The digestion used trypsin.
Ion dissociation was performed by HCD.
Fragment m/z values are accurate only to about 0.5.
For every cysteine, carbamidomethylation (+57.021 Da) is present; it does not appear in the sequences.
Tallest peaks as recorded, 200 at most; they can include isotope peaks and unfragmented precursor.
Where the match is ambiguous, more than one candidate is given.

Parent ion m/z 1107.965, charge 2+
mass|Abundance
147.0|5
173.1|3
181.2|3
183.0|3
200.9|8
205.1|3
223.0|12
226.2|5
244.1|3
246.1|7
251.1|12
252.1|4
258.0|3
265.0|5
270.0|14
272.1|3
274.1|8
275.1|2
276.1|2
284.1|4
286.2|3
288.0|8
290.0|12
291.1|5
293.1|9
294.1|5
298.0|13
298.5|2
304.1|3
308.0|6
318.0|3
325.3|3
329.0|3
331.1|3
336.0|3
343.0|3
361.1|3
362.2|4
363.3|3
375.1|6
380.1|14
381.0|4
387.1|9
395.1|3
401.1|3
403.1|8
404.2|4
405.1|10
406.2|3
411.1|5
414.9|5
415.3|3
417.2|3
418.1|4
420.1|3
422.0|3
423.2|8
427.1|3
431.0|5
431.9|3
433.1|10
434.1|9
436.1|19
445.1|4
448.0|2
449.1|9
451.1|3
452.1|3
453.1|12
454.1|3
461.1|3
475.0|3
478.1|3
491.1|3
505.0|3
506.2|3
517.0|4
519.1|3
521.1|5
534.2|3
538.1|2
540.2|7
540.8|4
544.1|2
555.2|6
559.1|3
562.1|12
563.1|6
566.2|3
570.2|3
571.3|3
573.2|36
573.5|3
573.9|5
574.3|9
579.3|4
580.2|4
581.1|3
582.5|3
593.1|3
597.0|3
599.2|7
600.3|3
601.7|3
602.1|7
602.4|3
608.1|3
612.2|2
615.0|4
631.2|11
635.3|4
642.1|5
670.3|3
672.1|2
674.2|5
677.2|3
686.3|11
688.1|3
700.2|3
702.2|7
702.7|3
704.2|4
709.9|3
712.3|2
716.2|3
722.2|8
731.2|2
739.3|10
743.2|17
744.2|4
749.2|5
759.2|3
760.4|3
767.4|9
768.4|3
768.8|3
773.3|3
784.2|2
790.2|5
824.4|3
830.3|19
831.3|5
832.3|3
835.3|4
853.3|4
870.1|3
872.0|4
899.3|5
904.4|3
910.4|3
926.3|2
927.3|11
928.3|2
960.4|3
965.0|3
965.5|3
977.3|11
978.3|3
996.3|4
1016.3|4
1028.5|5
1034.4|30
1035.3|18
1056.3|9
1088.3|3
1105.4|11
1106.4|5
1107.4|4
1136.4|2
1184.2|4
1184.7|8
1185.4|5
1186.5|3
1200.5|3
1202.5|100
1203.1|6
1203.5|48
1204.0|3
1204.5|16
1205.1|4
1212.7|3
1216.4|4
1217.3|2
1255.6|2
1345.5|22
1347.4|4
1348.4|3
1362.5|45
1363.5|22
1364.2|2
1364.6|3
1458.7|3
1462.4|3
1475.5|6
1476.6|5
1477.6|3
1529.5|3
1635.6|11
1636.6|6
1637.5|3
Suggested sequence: EASYECLCPAGFSGLHCEK
Estimated probability: 99%
Residues whose order the peaks leave open: E1-A2, C6-L7
Identified fragments: y1+ (147.0); y2+ (276.1); y3+ (436.1); y4+ (573.2); y5+ (686.3); y6+ (743.2); y7+ (830.3); y8+ (977.3); y9+ (1034.4); y10+ (1105.4); y11+ (1202.5); y12+ (1362.5); y14+ (1635.6); b2+ (200.9); b3+ (288.0); b4+ (451.1); b5+ (580.2); b7+ (853.3); b14+ (1529.5); y2-H2O+ (258.0); y3-H2O+ (418.1); y8-NH3+ (960.4); y12-NH3+ (1345.5); b2-H2O+ (183.0); b3-H2O+ (270.0); b4-H2O+ (433.1); b5-H2O+ (562.1); b6-H2O+ (722.2); b7-H2O+ (835.3); a2+ (173.1); b5-H2O+ isotope (563.1); y6+ isotope (744.2); y7+ isotope (831.3); y8+ isotope (978.3); y9+ isotope (1035.3); y10+ isotope (1106.4); y12+ isotope (1363.5); y14+ isotope (1636.6)